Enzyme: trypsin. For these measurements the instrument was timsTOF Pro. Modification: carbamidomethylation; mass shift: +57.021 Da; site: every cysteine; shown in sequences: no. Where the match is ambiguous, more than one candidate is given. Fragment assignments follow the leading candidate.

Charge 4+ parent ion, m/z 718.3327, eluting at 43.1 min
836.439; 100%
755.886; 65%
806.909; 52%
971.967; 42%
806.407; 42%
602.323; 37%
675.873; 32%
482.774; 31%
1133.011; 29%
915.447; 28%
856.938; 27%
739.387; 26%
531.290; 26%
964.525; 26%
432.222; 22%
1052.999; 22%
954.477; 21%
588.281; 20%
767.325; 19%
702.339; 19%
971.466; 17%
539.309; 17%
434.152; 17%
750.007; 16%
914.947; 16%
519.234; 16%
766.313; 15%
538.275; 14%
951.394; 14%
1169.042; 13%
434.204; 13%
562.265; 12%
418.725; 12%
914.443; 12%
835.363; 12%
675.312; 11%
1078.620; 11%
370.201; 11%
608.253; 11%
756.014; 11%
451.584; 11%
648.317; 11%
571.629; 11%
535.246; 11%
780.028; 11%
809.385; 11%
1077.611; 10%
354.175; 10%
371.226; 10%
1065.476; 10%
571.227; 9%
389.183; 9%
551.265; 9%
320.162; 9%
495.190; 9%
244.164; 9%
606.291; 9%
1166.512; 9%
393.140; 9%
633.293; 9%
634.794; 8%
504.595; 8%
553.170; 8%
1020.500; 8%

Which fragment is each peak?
[(432.222, "y4"), (531.290, "y5 +V"), (602.323, "y6 +A"), (739.387, "y7 +H"), (370.201, "y7++"), (836.439, "y8 +P"), (418.725, "y8++"), (964.525, "y9 +K"), (482.774, "y9++"), (1077.611, "y10 +I"), (539.309, "y10++"), (675.873, "y12++ +CI"), (755.886, "y13++ +C"), (806.407, "y14++ +T"), (856.938, "y15++ +T"), (571.629, "y15+++"), (914.443, "y16++ +D"), (971.466, "y17++ +N"), (1052.999, "y18++ +Y"), (702.339, "y18+++"), (1133.011, "y19++ +C"), (320.162, "b3 +YGV"), (434.204, "b4 +N"), (535.246, "b5 +T"), (606.291, "b6 +A"), (766.313, "b7 +C"), (588.281, "b6-H2O"), (393.140, "internal YND"), (434.152, "internal CCI"), (553.170, "internal CYND"), (806.909, "y14++ M+1"), (914.947, "y16++ M+1"), (915.447, "y16++ M+2"), (1078.620, "y10 M+1")]

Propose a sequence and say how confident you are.
- YGVNTACYNDTTCCIIKPHAVAEGR [high]

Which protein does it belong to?
DM10 domain-containing protein (XAT740_LOCUS12439, A0A814FQL9, Adineta ricciae), residues 438 to 462 (not unique: other genes encoding it, 2).